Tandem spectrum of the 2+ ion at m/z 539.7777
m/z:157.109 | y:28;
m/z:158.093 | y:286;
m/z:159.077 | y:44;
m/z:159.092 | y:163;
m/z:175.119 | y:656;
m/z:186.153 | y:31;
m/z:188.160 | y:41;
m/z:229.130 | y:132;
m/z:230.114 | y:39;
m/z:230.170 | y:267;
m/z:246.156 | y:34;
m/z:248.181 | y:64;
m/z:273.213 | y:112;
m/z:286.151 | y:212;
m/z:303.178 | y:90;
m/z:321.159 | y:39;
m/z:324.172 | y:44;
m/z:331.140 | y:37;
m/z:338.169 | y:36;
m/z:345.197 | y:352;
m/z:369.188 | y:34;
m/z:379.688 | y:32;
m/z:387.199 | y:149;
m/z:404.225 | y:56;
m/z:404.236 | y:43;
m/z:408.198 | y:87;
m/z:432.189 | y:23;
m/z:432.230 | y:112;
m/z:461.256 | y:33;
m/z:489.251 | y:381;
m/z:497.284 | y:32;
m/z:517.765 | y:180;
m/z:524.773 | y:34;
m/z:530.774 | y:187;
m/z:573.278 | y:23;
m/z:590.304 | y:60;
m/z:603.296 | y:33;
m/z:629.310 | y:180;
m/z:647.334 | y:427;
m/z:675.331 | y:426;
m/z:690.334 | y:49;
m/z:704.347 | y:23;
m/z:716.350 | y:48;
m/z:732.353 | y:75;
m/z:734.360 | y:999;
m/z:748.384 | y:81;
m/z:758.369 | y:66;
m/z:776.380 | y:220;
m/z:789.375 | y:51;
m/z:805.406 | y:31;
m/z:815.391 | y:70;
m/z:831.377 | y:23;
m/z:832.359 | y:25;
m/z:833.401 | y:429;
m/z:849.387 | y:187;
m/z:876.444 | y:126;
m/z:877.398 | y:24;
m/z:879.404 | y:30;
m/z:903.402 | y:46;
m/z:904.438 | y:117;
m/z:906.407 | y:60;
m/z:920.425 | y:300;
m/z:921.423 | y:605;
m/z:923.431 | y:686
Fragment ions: y_1+ 175.12; y_2+ 246.16; y_3+ 303.18; y_4+ 404.23; y_5+ 590.30; y_7+ 734.36; b_1+ 345.20; b_2+ 432.23; b_3+ 489.25; b_4+ 675.33; b_5+ 776.38; b_6+ 833.40; b_7+ 904.44; y_1-H2O+ 157.11; y_1-NH3+ 158.09; y_2-NH3+ 229.13; y_3-NH3+ 286.15; y_4-NH3+ 387.20; y_5-NH3+ 573.28; y_6-H2O+ 629.31; y_7-H2O+ 716.35; b_5-H2O+ 758.37; b_6-H2O+ 815.39; a_2+ 404.24; a_3+ 461.26; a_4+ 647.33; a_5+ 748.38; a_6+ 805.41; a_7+ 876.44; prec-H2O++ 530.77; TG internal 159.08; TGA internal 230.11; SGW internal 331.14; SGWT internal 432.19; imm(W) 159.09; cleaved tag 230.17
Ranking:
1. [+229.1629]-DSGWTGAR, almost certain
Modified residues: a TMT 6/10/11-plex tag on the N-terminus; Calculated mass: 1077.5406 Da; Bonds covered: 7 of 7; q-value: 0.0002; Protein's organism: Drosophila melanogaster; Neutral mass: 1077.541 Da

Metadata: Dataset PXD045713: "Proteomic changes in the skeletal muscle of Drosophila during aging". Origin (species): Drosophila melanogaster. The sample: run type: fraction series; strain: w1118; material: thorax (skeletal muscle), male; mixed conditions: age 1 week and 8 weeks; fraction: 9. Peptides were generated by digestion with trypsin. Setup: Orbitrap Fusion, HCD.